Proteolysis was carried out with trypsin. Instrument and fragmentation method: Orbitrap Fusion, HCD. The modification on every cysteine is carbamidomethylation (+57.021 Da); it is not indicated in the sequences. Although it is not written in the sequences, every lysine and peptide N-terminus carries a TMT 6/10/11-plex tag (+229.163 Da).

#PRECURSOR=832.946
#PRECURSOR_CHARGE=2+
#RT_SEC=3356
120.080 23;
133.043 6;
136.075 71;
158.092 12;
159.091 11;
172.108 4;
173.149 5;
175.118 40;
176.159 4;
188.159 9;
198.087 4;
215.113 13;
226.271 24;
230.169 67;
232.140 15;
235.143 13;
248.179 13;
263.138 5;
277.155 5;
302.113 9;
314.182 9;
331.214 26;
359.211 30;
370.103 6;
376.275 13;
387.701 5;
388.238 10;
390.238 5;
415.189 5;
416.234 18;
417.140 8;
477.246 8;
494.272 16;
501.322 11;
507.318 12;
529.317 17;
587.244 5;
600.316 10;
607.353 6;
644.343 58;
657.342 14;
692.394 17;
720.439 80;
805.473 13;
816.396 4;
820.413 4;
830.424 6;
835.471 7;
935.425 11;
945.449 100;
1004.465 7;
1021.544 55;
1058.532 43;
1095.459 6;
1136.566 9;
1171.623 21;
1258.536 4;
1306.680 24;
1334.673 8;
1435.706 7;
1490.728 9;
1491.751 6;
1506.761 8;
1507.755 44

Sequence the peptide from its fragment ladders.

The precursor appears at m/z 832.946 with charge 2+; its neutral mass is 1663.877 Da.

y series from the C-terminal end, starting value H2O + H+ (19.018):
y1 175.118: +156.100 = R
y2 232.140: +57.022 = G
y4 494.272: +262.132 = tentatively V + Y, order unknown
y5 607.353: +113.081 = L/I
y6 720.439: +113.086 = L/I
y7 835.471: +115.032 = D
y8 1021.544: +186.073 = W
y9 1136.566: +115.022 = D
y11 1306.680: +170.114 = tentatively A + V, or G + L/I, order unknown
Last y ion to whole peptide (MH+): 358.20 = E with the terminal +229.16

The b series is read from the N-terminus and starts from a proton (1.007):
b1 359.211: +358.204 = E with the terminal +229.16
b2 416.234: +57.023 = G
b3 529.317: +113.083 = L/I
b4 644.343: +115.026 = D
b5 830.424: +186.081 = W
b6 945.449: +115.025 = D
b7 1058.532: +113.083 = L/I
b8 1171.623: +113.091 = L/I
b9 1334.673: +163.050 = Y
From the end of the b ladder to the whole peptide (MH+, less water): 312.20 = maybe R + R

b 1334.673 plus y 232.140 differs from the neutral mass plus two protons by 99.08 = V

So the match is EGLDWDLIYVGR, and its mass works out to 1663.877 Da. The mass differences alone cannot distinguish L from I.

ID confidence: 99%
Assigned peaks:
  136.075 Imm-Y
  158.092 y1-NH3
  159.091 Imm-W
  175.118 y1
  215.113 y2-NH3
  230.169 tag ion
  232.140 y2
  235.143 internal YV-CO
  263.138 internal YV
  277.155 internal IY
  302.113 internal DW
  314.182 y3-NH3
  359.211 b1
  388.238 a2
  390.238 internal LIY
  416.234 b2
  417.140 internal DWD
  477.246 y4-NH3
  494.272 y4
  501.322 a3
  529.317 b3
  607.353 y5
  644.343 b4
  720.439 y6
  830.424 b5
  835.471 y7
  945.449 b6
  1021.544 y8
  1058.532 b7
  1136.566 y9
  1171.623 b8
  1306.680 y11
  1334.673 b9